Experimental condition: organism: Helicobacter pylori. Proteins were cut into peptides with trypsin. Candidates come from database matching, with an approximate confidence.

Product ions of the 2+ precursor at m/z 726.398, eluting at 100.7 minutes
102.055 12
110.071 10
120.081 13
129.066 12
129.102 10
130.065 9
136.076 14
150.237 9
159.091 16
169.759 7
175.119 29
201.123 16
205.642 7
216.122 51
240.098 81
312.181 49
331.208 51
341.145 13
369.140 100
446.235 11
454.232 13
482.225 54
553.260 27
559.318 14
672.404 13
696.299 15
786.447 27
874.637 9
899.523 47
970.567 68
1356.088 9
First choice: [Gln->pyro-Glu]-QQEIALNLLDGVR, high
PTMs: cyclisation to pyroglutamate on the N-terminus
Molecular formula: C63H106N18O21
Cleavages seen: 10 of 12
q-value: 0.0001
Neutral mass: 1450.781 Da
Interpreted peaks: immonium E = 102.055 | y1 = 175.119 | b2 = 240.098 | y3 = 331.208 | a3 = 341.145 | b3 = 369.140 | y4 = 446.235 | a4 = 454.232 | b4 = 482.225 | b5 = 553.260 | y5 = 559.318 | y6 = 672.404 | y7 = 786.447 | y8 = 899.523 | y9 = 970.567